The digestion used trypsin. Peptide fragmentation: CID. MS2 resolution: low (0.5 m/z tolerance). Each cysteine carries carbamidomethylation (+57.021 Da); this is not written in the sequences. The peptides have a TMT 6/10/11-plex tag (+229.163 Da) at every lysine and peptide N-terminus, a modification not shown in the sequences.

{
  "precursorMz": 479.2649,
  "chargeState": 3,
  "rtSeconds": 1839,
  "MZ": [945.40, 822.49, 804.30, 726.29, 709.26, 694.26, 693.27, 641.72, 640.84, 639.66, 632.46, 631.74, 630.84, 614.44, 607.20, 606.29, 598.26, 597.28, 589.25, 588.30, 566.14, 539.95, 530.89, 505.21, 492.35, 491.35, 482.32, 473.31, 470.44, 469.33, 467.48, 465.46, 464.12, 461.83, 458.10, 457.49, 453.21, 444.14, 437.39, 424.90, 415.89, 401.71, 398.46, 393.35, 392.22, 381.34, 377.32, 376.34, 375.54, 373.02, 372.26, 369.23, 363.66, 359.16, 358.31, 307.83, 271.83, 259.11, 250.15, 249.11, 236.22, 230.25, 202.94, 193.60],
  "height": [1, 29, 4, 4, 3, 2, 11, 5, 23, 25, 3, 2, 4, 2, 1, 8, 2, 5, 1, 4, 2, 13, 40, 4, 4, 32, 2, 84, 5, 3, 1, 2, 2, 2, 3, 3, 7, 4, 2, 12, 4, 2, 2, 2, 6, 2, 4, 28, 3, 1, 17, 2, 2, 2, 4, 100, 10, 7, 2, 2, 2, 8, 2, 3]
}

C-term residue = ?
That is lysine (K).

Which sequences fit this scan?
1. RLDESDDK | 99%

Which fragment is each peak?
y1 at 376.34, y2 at 491.35, y3 at 606.29, y4 at 693.27, y5 at 822.49, y6^2 at 469.33, b3^2 at 307.83, b4^2 at 372.26, b5^2 at 415.89, b7^2 at 530.89, y3-18 at 588.30, y1 iso1 at 377.32, y2 iso1 at 492.35, y3-18 iso1 at 589.25, y3 iso1 at 607.20, y4 iso1 at 694.26

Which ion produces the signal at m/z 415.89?
m/z 415.89 is labelled b5^2, which refers to the first 5 residues (RLDES), charge 2+.

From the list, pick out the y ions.
y1, y2, y3, y4, y5 and y6.

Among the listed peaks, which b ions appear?
b3, b4, b5 and b7.